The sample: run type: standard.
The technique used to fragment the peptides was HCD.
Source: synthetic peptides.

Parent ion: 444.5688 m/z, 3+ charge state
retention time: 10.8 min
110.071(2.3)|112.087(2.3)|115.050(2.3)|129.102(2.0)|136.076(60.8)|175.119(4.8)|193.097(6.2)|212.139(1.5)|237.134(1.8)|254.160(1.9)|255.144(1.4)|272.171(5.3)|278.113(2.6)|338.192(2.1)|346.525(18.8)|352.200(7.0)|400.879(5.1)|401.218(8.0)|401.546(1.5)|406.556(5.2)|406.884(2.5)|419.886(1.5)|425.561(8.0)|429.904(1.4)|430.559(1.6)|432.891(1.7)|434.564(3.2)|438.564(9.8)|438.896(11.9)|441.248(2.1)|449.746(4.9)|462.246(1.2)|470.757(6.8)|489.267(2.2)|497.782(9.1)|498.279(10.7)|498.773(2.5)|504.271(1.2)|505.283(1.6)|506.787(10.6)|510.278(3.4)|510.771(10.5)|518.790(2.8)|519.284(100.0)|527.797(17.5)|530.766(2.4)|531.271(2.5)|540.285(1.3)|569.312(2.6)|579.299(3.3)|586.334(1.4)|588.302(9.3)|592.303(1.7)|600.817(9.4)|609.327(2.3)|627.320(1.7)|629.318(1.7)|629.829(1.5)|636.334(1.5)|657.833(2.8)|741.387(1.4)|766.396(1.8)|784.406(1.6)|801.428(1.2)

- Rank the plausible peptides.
  GGYPRSQASRPR 99%

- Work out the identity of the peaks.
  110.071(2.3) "?"|112.087(2.3) "immonium R-NH3"|115.050(2.3) "b2"|129.102(2.0) "?"|136.076(60.8) "immonium Y"|175.119(4.8) "y1"|193.097(6.2) "?"|212.139(1.5) "?"|237.134(1.8) "?"|254.160(1.9) "y2-H2O"|255.144(1.4) "y2-NH3"|272.171(5.3) "y2"|278.113(2.6) "b3"|338.192(2.1) "?"|346.525(18.8) "?"|352.200(7.0) "y9+++"|400.879(5.1) "?"|401.218(8.0) "y7++"|401.546(1.5) "?"|406.556(5.2) "y10+++"|406.884(2.5) "?"|419.886(1.5) "?"|425.561(8.0) "y11+++"|429.904(1.4) "?"|430.559(1.6) "?"|432.891(1.7) "?"|434.564(3.2) "?"|438.564(9.8) "precursor-H2O+++"|438.896(11.9) "precursor-NH3+++"|441.248(2.1) "?"|449.746(4.9) "?"|462.246(1.2) "?"|470.757(6.8) "y8-NH3++"|489.267(2.2) "?"|497.782(9.1) "?"|498.279(10.7) "y4-NH3"|498.773(2.5) "?"|504.271(1.2) "?"|505.283(1.6) "?"|506.787(10.6) "?"|510.278(3.4) "?"|510.771(10.5) "?"|518.790(2.8) "y9-H2O++"|519.284(100.0) "y9-NH3++"|527.797(17.5) "y9++"|530.766(2.4) "b10++"|531.271(2.5) "b5"|540.285(1.3) "int(PRSQA)"|569.312(2.6) "y5-NH3"|579.299(3.3) "b11++"|586.334(1.4) "y5"|588.302(9.3) "?"|592.303(1.7) "?"|600.817(9.4) "y10-NH3++"|609.327(2.3) "y10++"|627.320(1.7) "int(PRSQAS)"|629.318(1.7) "y11-NH3++"|629.829(1.5) "?"|636.334(1.5) "?"|657.833(2.8) "?"|741.387(1.4) "?"|766.396(1.8) "?"|784.406(1.6) "y7-NH3"|801.428(1.2) "y7"